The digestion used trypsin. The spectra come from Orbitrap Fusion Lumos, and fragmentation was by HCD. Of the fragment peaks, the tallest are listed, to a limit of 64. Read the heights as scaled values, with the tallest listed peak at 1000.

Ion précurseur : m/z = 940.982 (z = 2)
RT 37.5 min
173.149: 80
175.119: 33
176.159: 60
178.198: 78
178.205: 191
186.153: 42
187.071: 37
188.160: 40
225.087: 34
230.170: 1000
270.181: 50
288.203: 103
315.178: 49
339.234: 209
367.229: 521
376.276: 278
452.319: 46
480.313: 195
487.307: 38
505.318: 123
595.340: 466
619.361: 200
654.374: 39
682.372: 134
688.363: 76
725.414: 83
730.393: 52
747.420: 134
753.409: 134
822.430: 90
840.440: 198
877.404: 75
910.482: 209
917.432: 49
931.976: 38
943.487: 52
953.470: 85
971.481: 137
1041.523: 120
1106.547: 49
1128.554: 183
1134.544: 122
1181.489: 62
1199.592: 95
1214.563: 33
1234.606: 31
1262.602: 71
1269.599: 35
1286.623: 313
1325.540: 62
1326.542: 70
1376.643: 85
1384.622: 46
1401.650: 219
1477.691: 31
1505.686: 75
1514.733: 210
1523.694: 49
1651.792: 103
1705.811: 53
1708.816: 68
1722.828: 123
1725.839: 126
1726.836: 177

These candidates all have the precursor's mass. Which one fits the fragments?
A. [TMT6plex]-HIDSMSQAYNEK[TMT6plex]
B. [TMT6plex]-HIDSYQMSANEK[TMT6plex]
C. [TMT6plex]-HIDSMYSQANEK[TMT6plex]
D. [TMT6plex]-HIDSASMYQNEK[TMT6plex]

D
Number of matched b and y ions: 14 for A, 14 for B, 14 for C and 22 for D.

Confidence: very strong, 99%
Assigned peaks:
230.170: tag ion
367.229: b1+
595.340: b3+
1286.623: y9+
376.276: y1+
1401.650: y10+
1514.733: y11+
910.482: y5+
339.234: a1+
619.361: y3+
840.440: b6+
480.313: b2+
1128.554: y7+
971.481: b7+
682.372: b4+
747.420: y4+
753.409: b5+
505.318: y2+
1134.544: b8+
1041.523: y6+
1199.592: y8+
822.430: b6-H2O+
953.470: b7-H2O+
1376.643: b10+
725.414: a5+
1505.686: b11+
1262.602: b9+
730.393: y4-NH3+
943.487: a7+
1106.547: a8+
452.319: a2+
1384.622: y10-NH3+
654.374: a4+
931.976: parent-H2O++
487.307: y2-H2O+
1269.599: y9-NH3+
1477.691: a11+
1234.606: a9+